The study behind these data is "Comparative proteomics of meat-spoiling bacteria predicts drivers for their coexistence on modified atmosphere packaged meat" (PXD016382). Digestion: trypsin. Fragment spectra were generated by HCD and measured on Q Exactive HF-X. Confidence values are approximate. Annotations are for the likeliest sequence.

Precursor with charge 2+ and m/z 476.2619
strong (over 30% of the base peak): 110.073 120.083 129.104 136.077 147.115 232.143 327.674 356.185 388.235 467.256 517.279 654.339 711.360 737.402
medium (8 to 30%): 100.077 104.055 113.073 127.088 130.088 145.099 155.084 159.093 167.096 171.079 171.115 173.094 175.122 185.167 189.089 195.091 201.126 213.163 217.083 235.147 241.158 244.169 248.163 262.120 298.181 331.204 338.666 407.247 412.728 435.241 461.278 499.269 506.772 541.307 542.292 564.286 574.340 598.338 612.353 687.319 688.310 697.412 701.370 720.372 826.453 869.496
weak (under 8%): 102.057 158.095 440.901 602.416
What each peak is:
y_1: 175.122
y_2: 232.143
y_4: 388.235
y_5: 517.279
y_6: 654.339
y_6(2+): 327.674
y_7: 711.360
y_7(2+): 356.185
y_8(2+): 412.728
b_2: 241.158
b_3: 298.181
b_4: 435.241
b_5: 564.286
b_7: 720.372
y_1-NH3: 158.095
y_5-H2O: 499.269
a_1: 100.077
a_2: 213.163
a_4: 407.247
p-H2O(2+): 467.256
int GH-CO: 167.096
int IG: 171.115
int GH: 195.091
Imm-E: 102.057
Imm-H: 110.073
Interpretation: [Formyl]-VIGHEGVGR (prob. 90%)
Modified residues: formylation on the N-terminus; Error: +16.7 ppm; Intensity explained: 53%; Residues the ladder does not order: G6-V7